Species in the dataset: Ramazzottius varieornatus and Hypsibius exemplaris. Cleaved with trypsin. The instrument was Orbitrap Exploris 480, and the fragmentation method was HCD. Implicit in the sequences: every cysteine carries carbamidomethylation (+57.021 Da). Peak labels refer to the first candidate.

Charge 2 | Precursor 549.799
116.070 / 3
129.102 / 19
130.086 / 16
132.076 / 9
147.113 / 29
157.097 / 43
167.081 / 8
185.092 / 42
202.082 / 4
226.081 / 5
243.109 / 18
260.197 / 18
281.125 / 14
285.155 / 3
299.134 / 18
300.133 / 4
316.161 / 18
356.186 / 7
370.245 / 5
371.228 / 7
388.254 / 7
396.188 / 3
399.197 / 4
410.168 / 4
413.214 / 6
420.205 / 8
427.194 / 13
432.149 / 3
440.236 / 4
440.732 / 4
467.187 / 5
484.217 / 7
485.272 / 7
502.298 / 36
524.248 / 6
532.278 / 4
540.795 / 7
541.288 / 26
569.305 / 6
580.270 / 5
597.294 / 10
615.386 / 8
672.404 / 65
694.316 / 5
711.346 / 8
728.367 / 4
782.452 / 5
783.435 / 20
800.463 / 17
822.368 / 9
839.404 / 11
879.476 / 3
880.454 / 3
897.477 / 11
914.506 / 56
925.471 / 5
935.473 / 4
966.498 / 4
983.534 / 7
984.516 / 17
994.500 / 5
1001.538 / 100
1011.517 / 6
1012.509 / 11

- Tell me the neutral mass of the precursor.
  Take the m/z, subtract 1.00728, multiply what remains by 2, and you get 1097.583 Da.

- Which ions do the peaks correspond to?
  147.11 = y1 +K, 260.20 = y2 +L, 388.25 = y3 +Q, 502.30 = y4 +N, 615.39 = y5 +I, 672.40 = y6 +G, 800.46 = y7 +Q, 914.51 = y8 +N, 1001.54 = y9 +S, 185.09 = b2 +PS, 299.13 = b3 +N, 427.19 = b4 +Q, 484.22 = b5 +G, 597.29 = b6 +I, 711.35 = b7 +N, 839.40 = b8 +Q, 129.10 = y1-H2O, 130.09 = y1-NH3, 370.25 = y3-H2O, 371.23 = y3-NH3, 485.27 = y4-NH3, 783.44 = y7-NH3, 897.48 = y8-NH3, 983.53 = y9-H2O, 984.52 = y9-NH3, 167.08 = b2-H2O, 281.13 = b3-H2O, 410.17 = b4-NH3, 467.19 = b5-NH3, 580.27 = b6-NH3, 694.32 = b7-NH3, 822.37 = b8-NH3, 157.10 = a2, 399.20 = a4, 569.31 = a6, 540.80 = parent-H2O^2, 541.29 = parent-NH3^2, 202.08 = int SN, 243.11 = int NQ, 285.16 = int GIN, 300.13 = int NQG, 413.21 = int NQGI

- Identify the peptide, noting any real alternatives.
  PSNQGINQLK
Certainty: 99%
Not ruled out: -

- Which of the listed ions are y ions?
  y1, y2, y3, y4, y5, y6, y7, y8 and y9.

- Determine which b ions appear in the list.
  b2, b3, b4, b5, b6, b7 and b8.